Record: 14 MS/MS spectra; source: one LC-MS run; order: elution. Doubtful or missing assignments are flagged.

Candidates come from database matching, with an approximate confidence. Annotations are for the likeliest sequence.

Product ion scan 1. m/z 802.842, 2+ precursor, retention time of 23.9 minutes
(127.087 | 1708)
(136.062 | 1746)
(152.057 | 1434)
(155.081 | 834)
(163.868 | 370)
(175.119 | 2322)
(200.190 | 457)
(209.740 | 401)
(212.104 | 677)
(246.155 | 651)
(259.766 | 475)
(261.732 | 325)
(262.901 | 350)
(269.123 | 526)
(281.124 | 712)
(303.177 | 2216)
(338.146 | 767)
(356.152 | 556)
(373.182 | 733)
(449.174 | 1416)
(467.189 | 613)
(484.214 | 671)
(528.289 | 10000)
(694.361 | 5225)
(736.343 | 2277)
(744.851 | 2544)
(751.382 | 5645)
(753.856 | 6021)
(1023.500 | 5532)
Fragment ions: y_1 175.119, y_2 246.155, y_3 303.177, y_5 528.289, b_2 155.081, b_3 212.104, b_4 269.123, b_5 356.152, b_6 484.214, y_7-H3PO4 694.361, y_8-H3PO4 751.382, y_11-H3PO4 1023.500, b_5-H2O 338.146, b_6-NH3 467.189, a_2 127.087, precursor-H3PO4++ 753.856
Proposed sequence: GPGGSQGSQGPS[Phospho]PQGAR [high]

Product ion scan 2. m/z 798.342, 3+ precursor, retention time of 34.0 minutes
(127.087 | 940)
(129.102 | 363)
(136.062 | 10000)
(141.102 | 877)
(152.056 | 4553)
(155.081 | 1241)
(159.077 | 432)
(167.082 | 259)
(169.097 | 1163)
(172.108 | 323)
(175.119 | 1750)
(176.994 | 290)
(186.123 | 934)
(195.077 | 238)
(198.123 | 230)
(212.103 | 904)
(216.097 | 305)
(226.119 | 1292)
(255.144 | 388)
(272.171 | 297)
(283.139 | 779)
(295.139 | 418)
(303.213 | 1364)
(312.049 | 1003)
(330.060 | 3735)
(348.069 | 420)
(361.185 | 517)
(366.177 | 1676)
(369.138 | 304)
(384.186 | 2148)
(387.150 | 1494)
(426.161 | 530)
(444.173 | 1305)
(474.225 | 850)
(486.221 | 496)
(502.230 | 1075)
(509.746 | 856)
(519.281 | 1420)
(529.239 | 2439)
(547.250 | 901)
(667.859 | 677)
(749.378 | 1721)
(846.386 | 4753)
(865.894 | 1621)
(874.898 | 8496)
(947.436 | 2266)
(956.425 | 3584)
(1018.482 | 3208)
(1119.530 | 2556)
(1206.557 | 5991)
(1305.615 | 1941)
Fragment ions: y_1 175.119, y_2 303.213, y_6 749.378, b_2 159.077, b_3 216.097, b_5 384.186, b_6 547.250, y_8-H3PO4 947.436, y_8-H3PO4++ 474.225, y_9-H3PO4 1018.482, y_9-H3PO4++ 509.746, y_10-H3PO4 1119.530, y_11-H3PO4 1206.557, y_12-H3PO4 1305.615, y_16-H3PO4++ 846.386, y_17-H3PO4++ 874.898, y_18-H3PO4++ 956.425, b_4-H2O 295.139, b_5-H2O 366.177, b_6-H2O 529.239, internal GP-CO 127.087, internal PA-CO 141.102, internal GP 155.081, internal PA 169.097, internal GGP 212.103, internal GPA 226.119, internal GGPA 283.139, internal PSSD 387.150, internal PSSDV 486.221
Proposed sequence: TGGPAYGPSSDVSTAS[Phospho]ETESEKR [high]

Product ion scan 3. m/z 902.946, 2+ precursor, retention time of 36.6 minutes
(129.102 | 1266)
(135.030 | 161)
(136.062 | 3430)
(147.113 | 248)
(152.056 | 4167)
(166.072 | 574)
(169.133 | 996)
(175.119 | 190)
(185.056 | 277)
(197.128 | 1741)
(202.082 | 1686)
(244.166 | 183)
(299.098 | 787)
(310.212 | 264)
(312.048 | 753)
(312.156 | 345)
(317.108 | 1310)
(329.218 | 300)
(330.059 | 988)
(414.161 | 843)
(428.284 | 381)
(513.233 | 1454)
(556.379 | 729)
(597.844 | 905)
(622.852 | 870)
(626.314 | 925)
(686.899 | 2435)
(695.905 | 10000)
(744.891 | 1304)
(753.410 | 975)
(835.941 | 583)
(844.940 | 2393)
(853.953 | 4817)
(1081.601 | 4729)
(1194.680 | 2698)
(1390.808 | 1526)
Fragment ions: y_1 147.113, y_13++ 744.891, b_2 202.082, b_3 317.108, b_4 414.161, b_5 513.233, b_6 626.314, y_1-H2O 129.102, y_3-H3PO4 329.218, y_4-H3PO4 428.284, y_5-H3PO4 556.379, y_10-H3PO4 1081.601, y_11-H3PO4 1194.680, y_11-H3PO4++ 597.844, y_13-H3PO4 1390.808, y_13-H3PO4++ 695.905, b_2-NH3 185.056, b_3-H2O 299.098, precursor-H3PO4++ 853.953, internal PV-CO 169.133, internal PV 197.128, internal PVI 310.212, internal DPV 312.156
Proposed sequence: NSDPVIGTHTEKVS[Phospho]LK [fairly high]

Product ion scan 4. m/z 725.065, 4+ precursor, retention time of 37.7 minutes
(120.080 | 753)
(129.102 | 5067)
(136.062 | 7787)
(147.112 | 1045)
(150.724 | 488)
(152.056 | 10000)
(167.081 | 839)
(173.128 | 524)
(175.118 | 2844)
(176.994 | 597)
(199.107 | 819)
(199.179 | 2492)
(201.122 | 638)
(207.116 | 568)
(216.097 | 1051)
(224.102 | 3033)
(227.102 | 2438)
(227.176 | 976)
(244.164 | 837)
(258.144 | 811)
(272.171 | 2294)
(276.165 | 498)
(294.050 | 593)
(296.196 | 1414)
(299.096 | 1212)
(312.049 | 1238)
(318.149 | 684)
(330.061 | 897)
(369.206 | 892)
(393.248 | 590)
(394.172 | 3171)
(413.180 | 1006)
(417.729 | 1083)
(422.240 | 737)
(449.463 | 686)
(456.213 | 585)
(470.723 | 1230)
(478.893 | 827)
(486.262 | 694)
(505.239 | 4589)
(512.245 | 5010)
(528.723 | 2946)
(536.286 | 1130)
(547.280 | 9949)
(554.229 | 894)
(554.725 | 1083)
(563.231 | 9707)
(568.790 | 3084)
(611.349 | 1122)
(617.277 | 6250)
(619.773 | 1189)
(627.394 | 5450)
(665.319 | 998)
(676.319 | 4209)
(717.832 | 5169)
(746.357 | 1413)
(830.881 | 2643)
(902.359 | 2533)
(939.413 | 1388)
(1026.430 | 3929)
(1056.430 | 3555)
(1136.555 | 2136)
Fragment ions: y_1 147.112, y_3 422.240, y_4 536.286, y_5 665.319, y_6++ 413.180, y_7 939.413, y_8 1026.430, b_8+++ 318.149, b_9++ 512.245, b_10 1136.555, b_10++ 568.790, y_1-H2O 129.102, y_2-NH3 258.144, b_13-H3PO4++ 717.832, b_15-H3PO4++ 830.881, immonium F 120.080
Proposed sequence: KNSVHEQEAINS[Phospho]DPELSNC[Carbamidomethyl]ENFQK [high]
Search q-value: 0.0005

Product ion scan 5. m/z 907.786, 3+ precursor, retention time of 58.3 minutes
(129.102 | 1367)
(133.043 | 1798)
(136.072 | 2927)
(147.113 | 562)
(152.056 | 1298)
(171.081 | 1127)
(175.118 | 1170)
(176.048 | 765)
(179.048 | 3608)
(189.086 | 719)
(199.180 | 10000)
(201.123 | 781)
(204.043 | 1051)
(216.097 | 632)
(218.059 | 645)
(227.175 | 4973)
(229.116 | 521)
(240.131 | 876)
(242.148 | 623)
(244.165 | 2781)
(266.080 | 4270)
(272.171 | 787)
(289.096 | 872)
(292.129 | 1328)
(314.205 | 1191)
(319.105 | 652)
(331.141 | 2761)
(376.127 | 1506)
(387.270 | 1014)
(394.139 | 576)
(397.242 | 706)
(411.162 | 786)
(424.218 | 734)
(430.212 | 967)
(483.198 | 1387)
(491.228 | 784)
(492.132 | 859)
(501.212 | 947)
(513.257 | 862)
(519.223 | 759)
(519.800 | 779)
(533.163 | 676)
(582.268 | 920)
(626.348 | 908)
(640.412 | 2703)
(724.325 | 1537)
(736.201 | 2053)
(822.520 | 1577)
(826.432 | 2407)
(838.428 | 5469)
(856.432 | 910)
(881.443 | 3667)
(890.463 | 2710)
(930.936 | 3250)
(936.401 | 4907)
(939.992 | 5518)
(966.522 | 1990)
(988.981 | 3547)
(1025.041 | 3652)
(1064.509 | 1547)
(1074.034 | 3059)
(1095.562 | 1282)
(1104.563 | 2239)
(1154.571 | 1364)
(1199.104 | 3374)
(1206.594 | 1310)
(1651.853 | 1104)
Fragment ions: y_1 147.113, y_2 244.165, y_3 411.162, y_6 724.325, y_8 936.401, y_9 1064.509, y_17++ 988.981, y_19++ 1074.034, b_2 227.175, b_3 314.205, y_1-H2O 129.102, y_3-NH3 394.139, y_6-H3PO4 626.348, y_8-H3PO4 838.428, y_9-H3PO4 966.522, y_10-H3PO4 1095.562, y_15-H3PO4 1651.853, y_15-H3PO4++ 826.432, y_16-H3PO4++ 890.463, y_16-NH3++ 930.936, y_17-H3PO4++ 939.992, y_19-H3PO4++ 1025.041, y_22-H3PO4++ 1199.104, b_4-H2O 397.242, a_2 199.180, internal ST 189.086, internal LS 201.123, internal QS 216.097, internal C[Carbamidomethyl]G 218.059, internal VE 229.116, internal LQ 242.148, internal TC[Carbamidomethyl]G 319.105, internal C[Carbamidomethyl]GL 331.141, internal C[Carbamidomethyl]GLV 430.212, immonium C(cam) 133.043
Proposed sequence: LLSTC[Carbamidomethyl]GLVQSVELQEKPDLAES[Phospho]PK [high]
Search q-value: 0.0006

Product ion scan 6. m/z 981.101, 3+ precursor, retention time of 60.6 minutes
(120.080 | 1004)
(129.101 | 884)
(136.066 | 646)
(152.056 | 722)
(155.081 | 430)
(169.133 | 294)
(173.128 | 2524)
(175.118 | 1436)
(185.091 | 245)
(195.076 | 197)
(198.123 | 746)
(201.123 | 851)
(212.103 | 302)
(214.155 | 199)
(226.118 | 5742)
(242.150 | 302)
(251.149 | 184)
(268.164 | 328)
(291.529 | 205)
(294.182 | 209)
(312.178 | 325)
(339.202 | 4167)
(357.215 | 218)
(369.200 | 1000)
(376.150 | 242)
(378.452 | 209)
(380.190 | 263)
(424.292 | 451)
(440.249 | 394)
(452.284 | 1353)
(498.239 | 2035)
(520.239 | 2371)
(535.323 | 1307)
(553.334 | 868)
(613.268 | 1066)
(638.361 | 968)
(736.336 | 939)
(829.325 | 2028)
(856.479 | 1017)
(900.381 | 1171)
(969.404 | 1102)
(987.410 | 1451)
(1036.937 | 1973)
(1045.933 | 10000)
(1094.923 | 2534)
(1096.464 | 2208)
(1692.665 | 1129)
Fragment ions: y_1 175.118, y_2 312.178, y_3 369.200, y_4 498.239, y_5 613.268, y_8 900.381, y_9 987.410, y_20++ 1094.923, b_2 201.123, y_9-H2O 969.404, y_16-H3PO4 1692.665, y_20-H3PO4++ 1045.933, y_21-H3PO4++ 1096.464, a_2 173.128, internal PG 155.081, internal PQ-CO 198.123, internal QL-CO 214.155, internal PQ 226.118, internal QL 242.150, internal PGL 268.164, internal PQL 339.202, internal PQLL 452.284, internal PQLLT 553.334, immonium F 120.080
Proposed sequence: TVPQLLTPGLMGESS[Phospho]ESFSASEDEGHR [very low]; else TVPQLLTPGLMGES[Phospho]SESFSASEDEGHR [very low]; else TVPQLLTPGLMGESSES[Phospho]FSASEDEGHR [very low]; else TVPQLLTPGLMGESSESFS[Phospho]ASEDEGHR [very low]

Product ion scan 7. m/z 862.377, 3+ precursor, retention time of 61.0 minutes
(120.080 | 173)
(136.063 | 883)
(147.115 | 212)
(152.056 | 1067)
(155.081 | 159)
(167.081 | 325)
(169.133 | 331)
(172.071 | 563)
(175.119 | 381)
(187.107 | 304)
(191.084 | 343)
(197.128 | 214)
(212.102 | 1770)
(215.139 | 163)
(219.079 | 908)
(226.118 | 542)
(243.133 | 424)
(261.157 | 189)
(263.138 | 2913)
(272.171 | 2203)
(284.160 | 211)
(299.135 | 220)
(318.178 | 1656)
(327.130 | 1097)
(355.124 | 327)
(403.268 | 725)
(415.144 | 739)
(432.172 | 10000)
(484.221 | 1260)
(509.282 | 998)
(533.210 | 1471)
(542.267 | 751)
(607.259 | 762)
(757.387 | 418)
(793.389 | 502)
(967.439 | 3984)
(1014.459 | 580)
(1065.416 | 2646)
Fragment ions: y_1 175.119, y_2 272.171, y_5 607.259, y_9 1065.416, y_9++ 533.210, b_2 219.079, y_5-H3PO4 509.282, y_9-H3PO4 967.439, b_5-H3PO4 484.221, a_2 191.084, internal VPS 284.160, internal PNS 299.135
Proposed sequence: SMVS[Phospho]PVPSPTGTISVPNSC[Carbamidomethyl]PAS[Phospho]PR [low]; else SMVSPVPS[Phospho]PTGTISVPNSC[Carbamidomethyl]PAS[Phospho]PR [very low]

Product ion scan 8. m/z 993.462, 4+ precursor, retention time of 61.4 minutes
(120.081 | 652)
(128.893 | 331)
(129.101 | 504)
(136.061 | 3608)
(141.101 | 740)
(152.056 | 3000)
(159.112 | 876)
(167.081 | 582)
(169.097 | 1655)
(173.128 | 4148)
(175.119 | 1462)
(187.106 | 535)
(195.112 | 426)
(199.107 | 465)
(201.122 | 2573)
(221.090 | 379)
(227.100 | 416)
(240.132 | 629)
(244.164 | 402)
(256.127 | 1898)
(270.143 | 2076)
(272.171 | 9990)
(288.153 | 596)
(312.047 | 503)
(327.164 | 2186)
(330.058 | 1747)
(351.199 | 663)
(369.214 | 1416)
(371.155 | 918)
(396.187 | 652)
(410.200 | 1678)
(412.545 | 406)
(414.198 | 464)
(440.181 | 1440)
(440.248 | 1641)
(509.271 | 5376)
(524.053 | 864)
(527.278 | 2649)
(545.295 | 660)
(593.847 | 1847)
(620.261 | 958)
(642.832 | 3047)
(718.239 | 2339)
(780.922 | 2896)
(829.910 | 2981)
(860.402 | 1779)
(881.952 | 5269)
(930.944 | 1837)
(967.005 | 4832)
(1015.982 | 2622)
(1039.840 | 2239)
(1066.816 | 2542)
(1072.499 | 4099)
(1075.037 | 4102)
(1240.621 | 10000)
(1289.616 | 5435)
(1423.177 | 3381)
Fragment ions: y_1 175.119, y_2 272.171, y_3++ 227.100, y_11++ 642.832, y_14++ 829.910, y_16++ 930.944, y_18++ 1015.982, y_23++ 1289.616, b_2 201.122, b_3 288.153, b_6 545.295, y_11-H3PO4++ 593.847, y_14-H3PO4++ 780.922, y_16-H3PO4++ 881.952, y_18-H3PO4++ 967.005, y_20-H3PO4++ 1075.037, y_23-H3PO4++ 1240.621, y_26-H3PO4++ 1423.177, b_3-H2O 270.143, b_4-H2O 369.214, b_6-H2O 527.278, a_2 173.128, internal PA-CO 141.101, internal SV-CO 159.112, internal PA 169.097, internal SV 187.106, internal PT 199.107, internal PAS 256.127, internal PASD 371.155, immonium F 120.081
Proposed sequence: SISVSALPASDS[Phospho]PTPSFSEGLSDTC[Carbamidomethyl]IPLHASGRLT[Phospho]PR [low]; else SISVSALPASDS[Phospho]PTPSFSEGLSDTC[Carbamidomethyl]IPLHAS[Phospho]GRLTPR [very low]; else SISVSALPASDSPT[Phospho]PSFSEGLSDTC[Carbamidomethyl]IPLHASGRLT[Phospho]PR [very low]; else SISVSALPAS[Phospho]DSPTPSFSEGLSDTC[Carbamidomethyl]IPLHASGRLT[Phospho]PR [very low]

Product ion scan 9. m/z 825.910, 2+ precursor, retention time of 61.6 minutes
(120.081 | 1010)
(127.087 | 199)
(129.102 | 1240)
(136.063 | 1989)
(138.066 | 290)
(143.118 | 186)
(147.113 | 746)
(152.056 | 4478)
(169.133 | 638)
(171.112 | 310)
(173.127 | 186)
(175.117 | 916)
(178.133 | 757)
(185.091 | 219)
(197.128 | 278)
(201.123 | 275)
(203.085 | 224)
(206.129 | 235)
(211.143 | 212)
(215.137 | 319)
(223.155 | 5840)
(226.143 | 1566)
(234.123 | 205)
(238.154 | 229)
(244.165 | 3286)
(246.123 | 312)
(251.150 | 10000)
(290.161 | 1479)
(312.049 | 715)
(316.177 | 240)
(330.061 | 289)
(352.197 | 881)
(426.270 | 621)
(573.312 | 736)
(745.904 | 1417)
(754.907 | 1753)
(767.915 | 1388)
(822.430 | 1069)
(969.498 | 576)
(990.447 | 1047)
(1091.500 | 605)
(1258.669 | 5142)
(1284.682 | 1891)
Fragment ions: y_1 147.113, y_2 244.165, b_2 251.150, b_3 352.197, b_7 822.430, b_8 969.498, y_1-H2O 129.102, y_4-H3PO4 426.270, a_2 223.155, internal TV-CO 173.127, internal LT-H2O 197.128, internal TV 201.123, internal LP 211.143, internal LT 215.137, immonium F 120.081
Proposed sequence: HLTVEELFGTS[Phospho]LPK [fairly high]; else HLTVEELFGT[Phospho]SLPK [very low]

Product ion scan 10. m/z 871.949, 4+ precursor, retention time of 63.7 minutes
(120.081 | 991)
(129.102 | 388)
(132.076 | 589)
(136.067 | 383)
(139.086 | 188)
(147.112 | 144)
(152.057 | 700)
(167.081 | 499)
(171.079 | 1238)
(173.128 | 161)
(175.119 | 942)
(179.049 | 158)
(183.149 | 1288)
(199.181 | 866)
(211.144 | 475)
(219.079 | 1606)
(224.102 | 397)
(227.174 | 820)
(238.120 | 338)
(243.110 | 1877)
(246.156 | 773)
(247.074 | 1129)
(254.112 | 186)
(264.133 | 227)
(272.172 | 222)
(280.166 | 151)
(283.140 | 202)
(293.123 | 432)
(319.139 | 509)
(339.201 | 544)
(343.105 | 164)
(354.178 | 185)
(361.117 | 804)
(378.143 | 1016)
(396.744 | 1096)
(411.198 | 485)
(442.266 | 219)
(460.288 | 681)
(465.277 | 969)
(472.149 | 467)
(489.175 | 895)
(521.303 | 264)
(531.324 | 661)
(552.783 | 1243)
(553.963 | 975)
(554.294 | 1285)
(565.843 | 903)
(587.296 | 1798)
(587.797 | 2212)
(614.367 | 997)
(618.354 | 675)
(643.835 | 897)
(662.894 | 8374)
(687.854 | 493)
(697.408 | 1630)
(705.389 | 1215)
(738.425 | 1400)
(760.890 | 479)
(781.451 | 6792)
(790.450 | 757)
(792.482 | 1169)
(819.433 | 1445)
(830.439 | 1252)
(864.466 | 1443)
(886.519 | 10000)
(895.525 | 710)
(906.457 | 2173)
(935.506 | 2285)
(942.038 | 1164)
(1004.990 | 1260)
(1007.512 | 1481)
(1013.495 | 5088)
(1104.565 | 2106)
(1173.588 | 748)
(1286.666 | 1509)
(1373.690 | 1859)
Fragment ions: y_1 175.119, y_2 272.172, y_7 792.482, y_7++ 396.744, y_10++ 565.843, y_11++ 614.367, y_12++ 662.894, y_12+++ 442.266, y_15++ 830.439, y_15+++ 553.963, y_17++ 935.506, b_2 227.174, y_13-H3PO4++ 697.408, y_15-H3PO4++ 781.451, y_17-H3PO4++ 886.519, a_2 199.181, internal PL-CO 183.149, internal PL 211.144, internal GPQ 283.140, internal PLQ 339.201, internal PQQ 354.178, internal S[Phospho]PL 378.143, internal GPQQ 411.198, internal PQQSL 554.294
Proposed sequence: ILEGPQQSLSGS[Phospho]PLQPIPAS[Phospho]PPPQIPPGLRPR [low]; else ILEGPQQS[Phospho]LSGSPLQPIPAS[Phospho]PPPQIPPGLRPR [very low]; else ILEGPQQSLS[Phospho]GSPLQPIPAS[Phospho]PPPQIPPGLRPR [very low]

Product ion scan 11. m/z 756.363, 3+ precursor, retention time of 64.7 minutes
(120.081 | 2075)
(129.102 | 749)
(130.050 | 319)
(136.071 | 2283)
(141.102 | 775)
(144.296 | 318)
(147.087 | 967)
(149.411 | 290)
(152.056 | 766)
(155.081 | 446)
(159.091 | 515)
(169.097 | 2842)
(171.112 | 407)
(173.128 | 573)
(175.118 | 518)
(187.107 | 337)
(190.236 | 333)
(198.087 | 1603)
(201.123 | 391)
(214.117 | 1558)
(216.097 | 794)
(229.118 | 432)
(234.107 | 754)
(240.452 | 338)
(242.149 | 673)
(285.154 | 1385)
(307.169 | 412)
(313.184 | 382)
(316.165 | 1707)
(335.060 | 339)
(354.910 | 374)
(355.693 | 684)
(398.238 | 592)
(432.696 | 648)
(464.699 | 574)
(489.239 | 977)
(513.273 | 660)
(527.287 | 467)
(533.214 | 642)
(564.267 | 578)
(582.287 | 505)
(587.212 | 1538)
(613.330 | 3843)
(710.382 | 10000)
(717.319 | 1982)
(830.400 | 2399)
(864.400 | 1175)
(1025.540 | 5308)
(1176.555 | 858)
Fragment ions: y_6 613.330, y_6++ 307.169, y_7 710.382, y_7++ 355.693, y_10 1025.540, y_10++ 513.273, y_1-H2O 129.102, b_7-H3PO4 717.319, b_8-H3PO4 830.400, internal PA-CO 141.102, internal PA 169.097, internal IG 171.112, internal SV 187.107, internal GAS-H2O 198.087, internal DL-CO 201.123, internal GAS 216.097, internal DL 229.118, internal IGA 242.149, internal PAF 316.165, immonium F 120.081
Proposed sequence: QAS[Phospho]YGDLIGASVPAFPPPSANK [low]; else QASYGDLIGAS[Phospho]VPAFPPPSANK [very low]

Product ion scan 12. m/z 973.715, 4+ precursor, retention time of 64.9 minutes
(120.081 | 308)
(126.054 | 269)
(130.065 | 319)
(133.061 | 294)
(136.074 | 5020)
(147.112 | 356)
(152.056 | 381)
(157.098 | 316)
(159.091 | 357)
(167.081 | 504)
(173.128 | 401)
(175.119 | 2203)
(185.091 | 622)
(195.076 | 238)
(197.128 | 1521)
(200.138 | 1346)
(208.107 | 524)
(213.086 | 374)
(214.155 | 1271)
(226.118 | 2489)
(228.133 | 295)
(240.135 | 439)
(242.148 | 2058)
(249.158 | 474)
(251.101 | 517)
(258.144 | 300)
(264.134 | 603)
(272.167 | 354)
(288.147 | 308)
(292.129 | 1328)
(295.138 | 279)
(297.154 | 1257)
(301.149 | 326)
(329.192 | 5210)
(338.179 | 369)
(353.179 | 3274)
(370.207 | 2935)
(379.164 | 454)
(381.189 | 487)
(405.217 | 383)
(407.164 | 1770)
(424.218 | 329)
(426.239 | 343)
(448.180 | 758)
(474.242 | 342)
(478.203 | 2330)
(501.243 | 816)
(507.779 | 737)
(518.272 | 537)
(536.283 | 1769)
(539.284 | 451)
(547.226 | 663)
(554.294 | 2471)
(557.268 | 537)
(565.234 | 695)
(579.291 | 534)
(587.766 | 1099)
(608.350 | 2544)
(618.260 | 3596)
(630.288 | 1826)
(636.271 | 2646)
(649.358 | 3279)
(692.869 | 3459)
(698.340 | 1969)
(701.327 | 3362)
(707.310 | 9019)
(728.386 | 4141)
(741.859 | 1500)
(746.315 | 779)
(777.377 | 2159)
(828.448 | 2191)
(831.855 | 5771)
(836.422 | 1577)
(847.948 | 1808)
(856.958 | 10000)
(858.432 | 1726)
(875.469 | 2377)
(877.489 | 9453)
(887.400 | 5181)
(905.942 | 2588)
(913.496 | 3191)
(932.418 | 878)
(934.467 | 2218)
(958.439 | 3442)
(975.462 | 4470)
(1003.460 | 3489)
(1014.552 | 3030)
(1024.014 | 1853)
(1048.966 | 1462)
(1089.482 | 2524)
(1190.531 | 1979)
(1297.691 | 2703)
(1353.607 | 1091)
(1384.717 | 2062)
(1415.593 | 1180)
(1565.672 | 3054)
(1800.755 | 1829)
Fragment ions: y_1 175.119, y_3 329.192, y_9 975.462, y_13++ 698.340, y_14++ 741.859, y_15++ 777.377, y_18++ 905.942, b_2 242.148, b_3 370.207, b_5 554.294, b_8 934.467, y_6-H3PO4 608.350, y_9-H3PO4 877.489, y_9-NH3 958.439, y_10-H3PO4 1014.552, y_10-H3PO4++ 507.779, y_13-H3PO4 1297.691, y_13-H3PO4++ 649.358, y_14-H3PO4 1384.717, y_14-H3PO4++ 692.869, y_15-H3PO4++ 728.386, y_17-H3PO4++ 828.448, y_18-H3PO4++ 856.958, y_19-H3PO4++ 913.496, b_3-NH3 353.179, b_5-H2O 536.283, a_2 214.155, internal PS-CO 157.098, internal PS-H2O 167.081, internal PS 185.091, internal QP 226.118, internal LGS-H2O 240.135, internal SY 251.101, internal LGS 258.144, internal YQ-CO 264.134, internal YQ 292.129, internal PPW 381.189, internal PSVHP 518.272, internal PPWSYD 746.315, immonium Y 136.074, immonium W 159.091
Proposed sequence: QIQPSPPWSYDQSYQYLGSIASPSVHPATPIS[Phospho]PGR [medium]; else QIQPSPPWSYDQSYQYLGSIASPSVHPAT[Phospho]PISPGR [very low]

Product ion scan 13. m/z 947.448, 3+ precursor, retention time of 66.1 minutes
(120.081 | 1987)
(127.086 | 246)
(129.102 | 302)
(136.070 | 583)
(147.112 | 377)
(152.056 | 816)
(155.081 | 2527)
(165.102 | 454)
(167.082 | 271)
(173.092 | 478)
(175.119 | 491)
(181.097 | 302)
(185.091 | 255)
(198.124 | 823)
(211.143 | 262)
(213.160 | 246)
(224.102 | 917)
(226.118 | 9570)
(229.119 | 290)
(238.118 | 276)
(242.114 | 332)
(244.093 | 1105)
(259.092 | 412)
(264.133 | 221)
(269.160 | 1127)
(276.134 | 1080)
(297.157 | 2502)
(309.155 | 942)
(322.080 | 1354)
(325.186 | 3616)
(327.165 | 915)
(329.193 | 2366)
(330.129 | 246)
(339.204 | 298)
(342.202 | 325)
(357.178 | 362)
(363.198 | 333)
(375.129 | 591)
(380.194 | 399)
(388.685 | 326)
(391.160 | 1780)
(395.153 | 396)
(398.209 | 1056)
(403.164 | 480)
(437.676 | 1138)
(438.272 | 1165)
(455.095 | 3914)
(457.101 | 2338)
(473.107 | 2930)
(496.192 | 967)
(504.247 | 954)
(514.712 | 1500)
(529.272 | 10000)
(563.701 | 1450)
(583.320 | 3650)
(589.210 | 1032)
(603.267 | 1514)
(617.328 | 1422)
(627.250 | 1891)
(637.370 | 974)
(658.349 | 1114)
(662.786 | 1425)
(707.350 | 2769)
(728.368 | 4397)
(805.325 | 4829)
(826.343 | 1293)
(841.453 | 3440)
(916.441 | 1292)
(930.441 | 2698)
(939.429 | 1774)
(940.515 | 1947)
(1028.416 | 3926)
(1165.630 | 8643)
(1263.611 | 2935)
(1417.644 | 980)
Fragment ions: y_1 175.119, y_3 363.198, y_5 627.250, y_7 826.343, y_8 939.429, y_11 1263.611, b_2 276.134, b_3 391.160, b_4 504.247, b_5 617.328, y_5-H3PO4 529.272, y_7-H3PO4 728.368, y_8-H3PO4 841.453, y_9-H3PO4 940.515, y_11-H3PO4 1165.630, y_11-H3PO4++ 583.320, internal AQP 297.157, internal PQV 325.186, internal LPQ 339.204, internal DLL 342.202, internal QDL 357.178, internal LPQV 438.272, internal PQVLAQ 637.370, immonium F 120.081
Proposed sequence: FQDLLSEENESTALPQVLAQPS[Phospho]TSR [medium]; else FQDLLSEENESTALPQVLAQPSTS[Phospho]R [very low]

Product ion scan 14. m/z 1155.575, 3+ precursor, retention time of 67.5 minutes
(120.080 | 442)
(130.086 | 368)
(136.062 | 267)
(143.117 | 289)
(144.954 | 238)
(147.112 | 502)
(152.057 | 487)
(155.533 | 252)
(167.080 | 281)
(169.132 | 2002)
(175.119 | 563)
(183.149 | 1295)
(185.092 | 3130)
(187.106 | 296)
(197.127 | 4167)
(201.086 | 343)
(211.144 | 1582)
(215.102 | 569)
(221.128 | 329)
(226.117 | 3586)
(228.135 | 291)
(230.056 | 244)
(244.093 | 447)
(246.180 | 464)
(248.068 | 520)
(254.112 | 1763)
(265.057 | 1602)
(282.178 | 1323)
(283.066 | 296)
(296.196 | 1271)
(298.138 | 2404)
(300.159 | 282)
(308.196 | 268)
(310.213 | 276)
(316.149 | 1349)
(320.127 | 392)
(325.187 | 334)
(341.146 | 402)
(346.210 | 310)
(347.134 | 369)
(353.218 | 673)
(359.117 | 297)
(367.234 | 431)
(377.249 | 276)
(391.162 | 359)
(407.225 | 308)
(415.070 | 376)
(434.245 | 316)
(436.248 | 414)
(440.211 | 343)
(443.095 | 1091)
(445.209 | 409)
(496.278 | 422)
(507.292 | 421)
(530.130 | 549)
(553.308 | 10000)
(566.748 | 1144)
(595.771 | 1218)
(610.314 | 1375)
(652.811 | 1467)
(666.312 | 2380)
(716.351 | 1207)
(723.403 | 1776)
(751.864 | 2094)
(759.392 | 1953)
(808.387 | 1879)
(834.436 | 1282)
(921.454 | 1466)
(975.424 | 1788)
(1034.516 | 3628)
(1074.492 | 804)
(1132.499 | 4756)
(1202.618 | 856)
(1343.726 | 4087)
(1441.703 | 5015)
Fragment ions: y_1 175.119, y_5 553.308, y_10 1132.499, y_10++ 566.748, y_13 1441.703, b_3 320.127, b_4 391.162, b_9 975.424, b_10 1074.492, y_10-H3PO4 1034.516, y_13-H3PO4 1343.726, internal PVV 296.196, internal LSD-H2O 298.138, internal IPV 310.213, internal LSD 316.149, internal VQP 325.187, internal M[Oxidation]AQ 347.134, internal PVVA 367.234, internal PVVAE 496.278, internal PVVAEN 610.314
Proposed sequence: ATM[Oxidation]AQNENVVVQPVVAENIPVIPLSDS[Phospho]PPPSR [medium]; else ATM[Oxidation]AQNENVVVQPVVAENIPVIPLS[Phospho]DSPPPSR [very low]

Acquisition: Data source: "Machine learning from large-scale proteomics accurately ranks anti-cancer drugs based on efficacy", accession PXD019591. Species sampled: Homo sapiens. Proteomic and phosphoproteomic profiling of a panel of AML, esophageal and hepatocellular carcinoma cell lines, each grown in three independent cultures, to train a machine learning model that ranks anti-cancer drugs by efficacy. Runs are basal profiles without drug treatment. Experimental condition: material: cancer cell line. Digestion of the proteins employed trypsin. Instrument for these spectra: Q Exactive Plus.